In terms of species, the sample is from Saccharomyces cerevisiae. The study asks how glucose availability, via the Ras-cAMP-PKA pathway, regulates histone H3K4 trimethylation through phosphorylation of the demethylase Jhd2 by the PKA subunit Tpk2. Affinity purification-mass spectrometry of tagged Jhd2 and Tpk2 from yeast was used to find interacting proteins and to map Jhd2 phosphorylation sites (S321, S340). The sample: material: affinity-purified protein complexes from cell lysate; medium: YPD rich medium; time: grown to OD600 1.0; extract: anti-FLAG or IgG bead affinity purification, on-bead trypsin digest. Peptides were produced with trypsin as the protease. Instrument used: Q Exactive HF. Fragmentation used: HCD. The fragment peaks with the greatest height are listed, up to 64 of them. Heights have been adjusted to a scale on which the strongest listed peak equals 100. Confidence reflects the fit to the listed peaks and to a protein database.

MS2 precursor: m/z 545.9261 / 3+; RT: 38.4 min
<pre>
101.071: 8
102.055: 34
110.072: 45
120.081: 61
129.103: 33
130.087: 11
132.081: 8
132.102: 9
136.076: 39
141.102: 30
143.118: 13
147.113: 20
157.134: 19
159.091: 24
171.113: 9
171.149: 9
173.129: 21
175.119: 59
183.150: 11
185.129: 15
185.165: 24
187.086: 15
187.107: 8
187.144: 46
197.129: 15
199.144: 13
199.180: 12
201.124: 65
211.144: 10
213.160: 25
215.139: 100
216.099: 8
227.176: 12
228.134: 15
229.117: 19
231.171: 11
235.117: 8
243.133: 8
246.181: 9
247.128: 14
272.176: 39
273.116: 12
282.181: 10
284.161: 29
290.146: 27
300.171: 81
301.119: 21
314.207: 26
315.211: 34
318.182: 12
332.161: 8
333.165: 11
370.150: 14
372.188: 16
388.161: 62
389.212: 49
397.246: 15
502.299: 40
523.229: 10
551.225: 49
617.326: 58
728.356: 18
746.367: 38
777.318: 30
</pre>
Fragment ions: E immonium = 102.055, H immonium = 110.072, Y immonium = 136.076, y1 = 175.119, y2-NH3 = 273.116, y2 = 290.146, b3-H2O = 370.150, y3-NH3 = 372.188, b3 = 388.161, y3 = 389.212, y4 = 502.299, a4 = 523.229, b4 = 551.225, y5 = 617.326, y6-H2O = 728.356, y6 = 746.367, b6 = 777.318
Proposed peptide: SYHYPEIEDLVDR (firm)
Modified residues: none
Explained intensity: 37%
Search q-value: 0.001
Protein match: Large ribosomal subunit protein uL10 (RPP0, P05317)
Position in protein: 254-266
Taxon: Saccharomyces cerevisiae
Order taken from the database: S1-H3, P5-E6